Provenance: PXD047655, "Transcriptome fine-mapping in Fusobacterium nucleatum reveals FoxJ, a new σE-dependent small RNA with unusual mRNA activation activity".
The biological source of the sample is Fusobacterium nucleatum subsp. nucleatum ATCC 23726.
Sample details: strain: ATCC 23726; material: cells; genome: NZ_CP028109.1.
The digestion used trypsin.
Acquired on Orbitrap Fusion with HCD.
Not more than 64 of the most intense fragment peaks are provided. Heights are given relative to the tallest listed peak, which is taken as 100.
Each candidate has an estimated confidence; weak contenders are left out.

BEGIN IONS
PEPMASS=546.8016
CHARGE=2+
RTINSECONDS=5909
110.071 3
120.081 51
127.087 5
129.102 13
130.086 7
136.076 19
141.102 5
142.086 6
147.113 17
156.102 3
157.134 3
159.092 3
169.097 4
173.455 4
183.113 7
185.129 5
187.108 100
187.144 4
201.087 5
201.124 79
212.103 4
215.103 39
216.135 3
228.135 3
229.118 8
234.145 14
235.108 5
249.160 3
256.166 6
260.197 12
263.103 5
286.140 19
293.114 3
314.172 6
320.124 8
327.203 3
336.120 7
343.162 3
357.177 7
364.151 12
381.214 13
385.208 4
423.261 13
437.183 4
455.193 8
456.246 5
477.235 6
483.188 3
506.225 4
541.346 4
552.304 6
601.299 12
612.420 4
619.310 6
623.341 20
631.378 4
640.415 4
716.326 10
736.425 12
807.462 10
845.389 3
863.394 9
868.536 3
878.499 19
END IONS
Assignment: DVAAIAEYLK
How sure: 0.99
Competing matches: none
Molecular formula: C50H81N11O16; Error: +2.2 ppm; Share of listed intensity explained: 52%; Taxon: Fusobacterium nucleatum; Order not shown by the fragments: D1-V2
Assigned peaks: [(147.113, "y1"), (260.197, "y2"), (423.261, "y3"), (552.304, "y4"), (623.341, "y5"), (736.425, "y6"), (807.462, "y7"), (878.499, "y8"), (215.103, "b2"), (286.140, "b3"), (357.177, "b4"), (129.102, "y1-H2O"), (130.086, "y1-NH3"), (187.108, "a2"), (157.134, "int. AI-CO"), (185.129, "int. AI"), (201.087, "int. AE"), (256.166, "int. AAI"), (293.114, "int. EY"), (314.172, "int. IAE"), (327.203, "int. AAIA"), (364.151, "int. AEY"), (385.208, "int. AIAE"), (477.235, "int. IAEY"), (136.076, "imm. Y")]